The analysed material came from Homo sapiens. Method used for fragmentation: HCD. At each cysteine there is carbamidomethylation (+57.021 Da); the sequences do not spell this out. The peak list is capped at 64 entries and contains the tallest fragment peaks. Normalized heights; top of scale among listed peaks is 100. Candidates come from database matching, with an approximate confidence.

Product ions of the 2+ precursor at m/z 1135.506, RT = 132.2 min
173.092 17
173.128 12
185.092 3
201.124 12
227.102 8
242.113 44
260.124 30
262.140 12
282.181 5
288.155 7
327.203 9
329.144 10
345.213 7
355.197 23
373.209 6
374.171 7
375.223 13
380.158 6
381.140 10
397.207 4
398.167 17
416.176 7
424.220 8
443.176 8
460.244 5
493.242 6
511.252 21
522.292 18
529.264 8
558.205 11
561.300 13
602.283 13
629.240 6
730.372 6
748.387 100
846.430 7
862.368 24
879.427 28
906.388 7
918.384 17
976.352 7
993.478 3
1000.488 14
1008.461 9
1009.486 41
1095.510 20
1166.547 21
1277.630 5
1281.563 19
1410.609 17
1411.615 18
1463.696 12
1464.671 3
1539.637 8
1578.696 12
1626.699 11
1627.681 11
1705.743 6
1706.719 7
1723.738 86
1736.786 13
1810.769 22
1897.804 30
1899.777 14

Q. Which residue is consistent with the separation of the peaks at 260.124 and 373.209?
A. A gap of 113.085 fits leucine or isoleucine (L/I), residue mass 113.084.

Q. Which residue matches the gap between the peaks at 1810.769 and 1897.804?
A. The gap comes to 87.035. The residue that fits is serine (S), residue mass 87.032.

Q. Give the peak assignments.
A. 262.140 y2, 375.223 y3, 522.292 y4, 748.387 y6, 879.427 y7, 1008.461 y8, 1095.510 y9, 1166.547 y10, 1281.563 y11, 1410.609 y12, 1539.637 y13, 1626.699 y14, 1723.738 y15, 862.368 y15^2+, 1810.769 y16, 1897.804 y17, 173.092 b2, 260.124 b3, 373.209 b4, 460.244 b5, 730.372 y6-H2O, 1705.743 y15-H2O, 1706.719 y15-NH3, 242.113 b3-H2O, 355.197 b4-H2O, 529.264 b6-H2O, 345.213 a4, 173.128 int(SI-CO), 185.092 int(SP), 201.124 int(SI), 227.102 int(PE), 288.155 int(SIS), 374.171 int(PEF), 443.176 int(PSEE), 558.205 int(PSEED), 602.283 int(PEFLD), 629.240 int(PSEEDA), 1411.615 y12 isotope

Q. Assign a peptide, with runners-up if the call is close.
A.
1. TASISSPSEEDASEMPEFLDK 99%

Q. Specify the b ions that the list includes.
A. b2, b3, b4 and b5.

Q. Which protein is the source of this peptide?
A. Lipopolysaccharide-responsive and beige-like anchor protein (LRBA, P50851), residues 1079 to 1099.

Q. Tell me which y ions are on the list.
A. y2, y3, y4, y6, y7, y8, y9, y10, y11, y12, y13, y14, y15, y16 and y17.